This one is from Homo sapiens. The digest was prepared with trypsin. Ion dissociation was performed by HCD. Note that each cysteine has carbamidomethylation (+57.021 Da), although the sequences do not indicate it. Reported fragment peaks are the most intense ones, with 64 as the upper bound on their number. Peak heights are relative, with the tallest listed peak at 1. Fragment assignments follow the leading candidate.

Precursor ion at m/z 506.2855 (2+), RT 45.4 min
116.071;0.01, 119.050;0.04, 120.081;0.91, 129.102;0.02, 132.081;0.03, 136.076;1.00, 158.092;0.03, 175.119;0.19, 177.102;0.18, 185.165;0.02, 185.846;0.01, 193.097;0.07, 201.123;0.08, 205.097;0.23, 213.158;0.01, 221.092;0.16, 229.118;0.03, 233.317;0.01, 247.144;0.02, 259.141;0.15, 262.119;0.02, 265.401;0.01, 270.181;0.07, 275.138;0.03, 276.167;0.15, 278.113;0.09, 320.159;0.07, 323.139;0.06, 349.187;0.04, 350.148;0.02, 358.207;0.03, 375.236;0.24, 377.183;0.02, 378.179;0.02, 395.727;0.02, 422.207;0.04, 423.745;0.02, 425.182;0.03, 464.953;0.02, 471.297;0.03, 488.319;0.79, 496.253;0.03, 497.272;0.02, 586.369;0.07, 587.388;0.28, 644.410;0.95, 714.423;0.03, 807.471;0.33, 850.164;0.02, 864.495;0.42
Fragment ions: F immonium at 120.081; Y immonium at 136.076; y1-NH3 at 158.092; y1 at 175.119; a2 at 177.102; internal VL-CO at 185.165; internal GY-CO at 193.097; internal VT at 201.123; b2 at 205.097; internal VL at 213.158; internal GY at 221.092; y2-NH3 at 259.141; internal GVL at 270.181; y2 at 276.167; internal GYG at 278.113; internal YGV at 320.159; b3-H2O at 350.148; y3-NH3 at 358.207; y3 at 375.236; internal GYGV at 377.183; y7-NH3++ at 395.727; y8-H2O++ at 423.745; b4 at 425.182; y4-NH3 at 471.297; y4 at 488.319; y5 at 587.388; y6 at 644.410; y7 at 807.471; y8 at 864.495
Possible sequences:
#1 FGYGVLVTR (firm, 99%)
PTMs: none | Formula: C48H74N12O12 | Monoisotopic mass: 1010.5549 Da | Share of listed intensity explained: 92% | Bond coverage: 8 of 8 | From protein: Protein broad-minded (TBC1D32, Q96NH3)